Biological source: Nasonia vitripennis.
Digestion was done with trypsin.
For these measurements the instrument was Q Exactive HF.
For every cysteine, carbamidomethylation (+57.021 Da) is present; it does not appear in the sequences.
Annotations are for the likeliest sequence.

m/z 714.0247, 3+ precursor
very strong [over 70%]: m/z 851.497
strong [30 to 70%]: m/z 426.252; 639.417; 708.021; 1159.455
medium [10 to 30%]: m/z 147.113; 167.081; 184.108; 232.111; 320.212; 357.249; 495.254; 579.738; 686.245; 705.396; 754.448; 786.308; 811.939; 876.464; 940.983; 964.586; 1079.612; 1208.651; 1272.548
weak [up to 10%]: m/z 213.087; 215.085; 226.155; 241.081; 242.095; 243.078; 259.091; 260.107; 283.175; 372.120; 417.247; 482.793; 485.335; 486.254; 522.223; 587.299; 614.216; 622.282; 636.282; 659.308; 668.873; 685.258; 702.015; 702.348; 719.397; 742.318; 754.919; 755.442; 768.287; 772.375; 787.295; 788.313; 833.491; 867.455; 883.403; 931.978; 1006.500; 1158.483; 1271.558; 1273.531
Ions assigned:
| m/z | ion |
|---|---|
| 147.11 | y1 |
| 213.09 | PD internal |
| 226.16 | PK internal |
| 232.11 | a2 |
| 241.08 | EE-H2O internal |
| 242.10 | b2-H2O |
| 243.08 | b2-NH3 |
| 259.09 | EE internal |
| 260.11 | b2 |
| 283.18 | GPK internal |
| 320.21 | y6^2+ |
| 357.25 | y3 |
| 372.12 | b3-NH3 |
| 417.25 | y8-H2O^2+ |
| 426.25 | y8^2+ |
| 482.79 | y9^2+ |
| 486.25 | KEDL internal |
| 495.25 | PDGPK internal |
| 522.22 | b9-H2O^2+ |
| 579.74 | b10-H2O^2+ |
| 636.28 | b11-H2O^2+ |
| 639.42 | y6 |
| 668.87 | y12^2+ |
| 685.26 | b6-H2O |
| 686.25 | b6-NH3 |
| 708.02 | prec-H2O^3+ |
| 719.40 | y13^2+ |
| 742.32 | b13-H2O^2+ |
| 754.45 | y7 |
| 754.92 | y14^2+ |
| 786.31 | b7-H2O |
| 787.30 | b7-NH3 |
| 811.94 | y15^2+ |
| 833.49 | y8-H2O |
| 851.50 | y8 |
| 867.46 | y16-H2O^2+ |
| 876.46 | y16^2+ |
| 883.40 | b16-H2O^2+ |
| 931.98 | y17-H2O^2+ |
| 940.98 | y17^2+ |
| 964.59 | y9 |
| 1006.50 | y18^2+ |
| 1079.61 | y10 |
| 1159.46 | b10-NH3 |
| 1208.65 | y11 |
| 1271.56 | b11-H2O |
| 1272.55 | b11-NH3 |
Possible sequences:
  QMEENATKEDLPDGPKPLK	confident
Modified residues: none
Formula: C91H150N24O33S
Calculated mass: 2139.0518 Da
Precursor mass error: +0.2 ppm
Matched intensity: 83%
Cleavages seen: 15 of 18
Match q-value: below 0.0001
Neutral mass: 2139.052 Da
Order taken from the database: G14-K16, P17-L18